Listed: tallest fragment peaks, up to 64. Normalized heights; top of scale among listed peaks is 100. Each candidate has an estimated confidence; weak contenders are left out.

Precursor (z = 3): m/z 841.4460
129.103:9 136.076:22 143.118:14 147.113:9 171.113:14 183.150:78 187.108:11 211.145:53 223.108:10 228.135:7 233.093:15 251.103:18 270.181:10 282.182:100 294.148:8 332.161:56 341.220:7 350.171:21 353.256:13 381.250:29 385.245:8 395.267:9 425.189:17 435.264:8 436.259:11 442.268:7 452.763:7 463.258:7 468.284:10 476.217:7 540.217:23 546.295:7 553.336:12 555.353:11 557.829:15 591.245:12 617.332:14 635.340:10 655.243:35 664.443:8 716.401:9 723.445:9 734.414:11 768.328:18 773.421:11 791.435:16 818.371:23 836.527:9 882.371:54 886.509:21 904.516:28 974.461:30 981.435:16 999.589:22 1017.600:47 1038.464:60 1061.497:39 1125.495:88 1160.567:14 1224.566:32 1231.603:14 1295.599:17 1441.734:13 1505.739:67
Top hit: YSVLTAVGLLPIAVSGVNIDDMM(+15.99)K (prob. 90%); else YSVLTAVGLLPIAVSGVNIDDM(+15.99)MK (prob. 10%)
Same sequence; the site is what is uncertain.
Modified residues: oxidation on M23 | Calculated mass: 2521.3172 Da | Matched intensity: 93% | Bonds covered: 20 of 23 | Protein match: Glucose-6-phosphate isomerase (pgi, P80860) | Protein positions: 208-231 | Species: Bacillus subtilis | Observed mass: 2521.316 Da | Residues whose order the peaks leave open: Y1-S2, T5-A6, P11-I12
Explained peaks for the first candidate: internal PIA (282.18) | y10 (1125.50) | internal LP-CO (183.15) | y14 (1505.74) | y9 (1038.46) | b3-H2O (332.16) | y7 (882.37) | internal LP (211.15) | b10 (1017.60) | y10-CH4SO (1061.50) | y5 (655.24) | y11 (1224.57) | y9-CH4SO (974.46) | internal GLLP (381.25) | b9 (904.52) | y7-CH4SO (818.37) | y4 (540.22) | Imm-Y (136.08) | b10-H2O (999.59) | b3 (350.17) | b9-H2O (886.51) | b2 (251.10) | y6 (768.33) | y3 (425.19) | y12 (1295.60) | y8 (981.44) | b8 (791.44) | b2-H2O (233.09) | y12-CH4SO (1231.60) | b6-H2O (617.33) | internal AV-CO (143.12) | internal AV (171.11) | y11-CH4SO (1160.57) | y14-CH4SO (1441.73) | y5-CH4SO (591.25) | b7 (734.41) | b8-H2O (773.42) | internal SV (187.11) | internal PIAVS (468.28) | a2 (223.11) | internal VGL (270.18) | b6 (635.34) | internal LPIA (395.27) | y1-H2O (129.10) | y1 (147.11) | b7-H2O (716.40) | y2 (294.15) | a4 (435.26) | internal VLTA (385.25) | internal NI (228.14) | b4 (463.26) | b5-H2O (546.30) | internal AVGL (341.22) | y4-CH4SO (476.22)

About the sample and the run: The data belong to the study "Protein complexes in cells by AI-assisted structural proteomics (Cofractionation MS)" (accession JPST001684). The sample comes from Bacillus subtilis subsp. subtilis str. 168. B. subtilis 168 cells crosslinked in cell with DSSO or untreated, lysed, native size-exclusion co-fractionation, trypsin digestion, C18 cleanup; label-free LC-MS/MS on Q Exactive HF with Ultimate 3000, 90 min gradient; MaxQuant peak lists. The protease here was trypsin.